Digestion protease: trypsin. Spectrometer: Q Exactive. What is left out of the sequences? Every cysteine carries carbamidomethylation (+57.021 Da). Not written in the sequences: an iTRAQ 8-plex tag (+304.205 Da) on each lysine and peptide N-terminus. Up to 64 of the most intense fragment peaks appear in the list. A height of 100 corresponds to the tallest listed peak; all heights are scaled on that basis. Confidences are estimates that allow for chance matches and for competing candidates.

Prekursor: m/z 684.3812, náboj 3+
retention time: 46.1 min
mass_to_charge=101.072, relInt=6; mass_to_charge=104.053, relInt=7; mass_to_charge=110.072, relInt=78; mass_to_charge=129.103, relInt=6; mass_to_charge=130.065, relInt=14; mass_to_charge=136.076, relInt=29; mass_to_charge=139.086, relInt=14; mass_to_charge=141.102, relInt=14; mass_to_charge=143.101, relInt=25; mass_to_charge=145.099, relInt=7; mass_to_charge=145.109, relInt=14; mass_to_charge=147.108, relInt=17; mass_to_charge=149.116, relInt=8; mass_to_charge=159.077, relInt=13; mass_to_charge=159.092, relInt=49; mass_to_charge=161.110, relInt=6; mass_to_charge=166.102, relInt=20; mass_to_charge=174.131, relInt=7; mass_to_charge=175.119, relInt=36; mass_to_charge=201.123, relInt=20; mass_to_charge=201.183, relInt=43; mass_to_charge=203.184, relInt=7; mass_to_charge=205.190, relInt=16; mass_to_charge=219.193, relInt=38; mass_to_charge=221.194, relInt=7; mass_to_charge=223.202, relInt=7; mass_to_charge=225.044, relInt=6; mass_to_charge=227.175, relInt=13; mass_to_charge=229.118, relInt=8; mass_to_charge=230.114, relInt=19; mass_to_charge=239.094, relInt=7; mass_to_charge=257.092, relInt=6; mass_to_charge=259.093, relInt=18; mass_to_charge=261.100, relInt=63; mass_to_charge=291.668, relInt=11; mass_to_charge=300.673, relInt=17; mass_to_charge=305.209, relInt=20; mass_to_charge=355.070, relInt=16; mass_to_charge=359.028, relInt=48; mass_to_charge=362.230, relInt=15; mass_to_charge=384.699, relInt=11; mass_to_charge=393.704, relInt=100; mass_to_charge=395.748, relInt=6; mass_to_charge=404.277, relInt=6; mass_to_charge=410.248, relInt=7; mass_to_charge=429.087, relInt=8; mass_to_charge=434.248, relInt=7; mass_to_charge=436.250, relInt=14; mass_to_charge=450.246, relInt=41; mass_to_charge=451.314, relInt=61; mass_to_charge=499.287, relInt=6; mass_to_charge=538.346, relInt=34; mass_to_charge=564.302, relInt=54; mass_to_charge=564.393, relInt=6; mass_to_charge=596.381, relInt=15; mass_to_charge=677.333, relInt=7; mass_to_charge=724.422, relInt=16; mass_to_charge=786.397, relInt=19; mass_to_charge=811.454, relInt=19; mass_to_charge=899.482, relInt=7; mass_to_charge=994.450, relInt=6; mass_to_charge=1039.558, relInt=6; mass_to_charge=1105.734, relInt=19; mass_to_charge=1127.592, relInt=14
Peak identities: Imm-H 110.072 | Imm-W 159.092 | internal LS 201.123 | internal LL 227.175 | internal DL 229.118 | b3-18^2 291.668 | b3^2 300.673 | cleaved tag 305.209 | b1 362.230 | b5-18^2 384.699 | b5^2 393.704 | b6^2 450.246 | y1 451.314 | b2 499.287 | y2 538.346 | b8^2 564.302 | y3 724.422 | b5 786.397 | y4 811.454 | b6 899.482 | y6 1039.558 | b8 1127.592
Peptide call: GHTADLLDLSWSK
Assignment confidence: confident, 99%
Elemental formula: C78[13C]14H147N23[15N]2O27
Monoisotopic mass: 2050.1309 Da
Precursor mass error: -4.4 ppm
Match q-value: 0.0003
Observed mass: 2050.122 Da